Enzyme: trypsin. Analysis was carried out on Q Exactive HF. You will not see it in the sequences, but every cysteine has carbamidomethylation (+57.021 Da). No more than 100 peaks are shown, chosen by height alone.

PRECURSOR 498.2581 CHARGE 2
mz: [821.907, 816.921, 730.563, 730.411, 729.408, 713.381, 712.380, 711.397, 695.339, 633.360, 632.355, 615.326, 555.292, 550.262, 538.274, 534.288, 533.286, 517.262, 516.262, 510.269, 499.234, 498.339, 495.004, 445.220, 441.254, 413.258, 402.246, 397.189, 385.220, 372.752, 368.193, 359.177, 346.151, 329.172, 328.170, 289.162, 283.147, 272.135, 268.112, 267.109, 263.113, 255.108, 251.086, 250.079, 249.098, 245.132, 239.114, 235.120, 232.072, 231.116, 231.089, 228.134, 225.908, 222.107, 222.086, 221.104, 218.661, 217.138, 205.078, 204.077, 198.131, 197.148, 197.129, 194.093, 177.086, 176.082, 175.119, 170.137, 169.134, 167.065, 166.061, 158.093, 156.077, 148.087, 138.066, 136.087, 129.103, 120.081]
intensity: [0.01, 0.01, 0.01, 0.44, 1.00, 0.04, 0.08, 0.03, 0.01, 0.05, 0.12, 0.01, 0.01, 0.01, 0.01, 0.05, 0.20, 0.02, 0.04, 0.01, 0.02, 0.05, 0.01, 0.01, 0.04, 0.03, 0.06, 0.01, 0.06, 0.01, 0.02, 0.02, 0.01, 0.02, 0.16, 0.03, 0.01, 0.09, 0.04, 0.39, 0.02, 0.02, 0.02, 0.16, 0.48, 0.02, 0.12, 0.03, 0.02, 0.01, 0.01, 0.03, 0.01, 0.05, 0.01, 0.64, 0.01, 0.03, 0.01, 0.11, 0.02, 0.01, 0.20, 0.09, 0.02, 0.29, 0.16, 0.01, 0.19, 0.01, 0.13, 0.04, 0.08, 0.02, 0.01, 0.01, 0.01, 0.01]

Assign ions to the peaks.
y1-NH3 = 158.093; internal PV-CO = 169.134; internal PV-CO isotope = 170.137; y1 = 175.119; internal PV = 197.129; internal PV isotope = 198.131; internal ML-CO = 217.138; internal LN = 228.134; internal VM = 231.116; internal HP = 235.120; a2 = 239.114; internal ML = 245.132; b2-H2O = 249.098; b2 = 267.109; b2 isotope = 268.112; y2-NH3 = 272.135; y2 = 289.162; internal PVM = 328.170; internal PVM isotope = 329.172; b3-H2O = 346.151; internal MLN = 359.177; y3-NH3 = 385.220; y3 = 402.246; internal PVML = 441.254; b4-H2O = 445.220; y4-NH3 = 516.262; y4-NH3 isotope = 517.262; y4 = 533.286; y4 isotope = 534.288; internal PVMLN = 555.292; y5-NH3 = 615.326; y5 = 632.355; y5 isotope = 633.360; y6-NH3 = 712.380; y6-NH3 isotope = 713.381; y6 = 729.408; y6 isotope = 730.411

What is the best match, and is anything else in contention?
EHPVMLNR (prob. 0.99)

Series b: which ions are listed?
b2.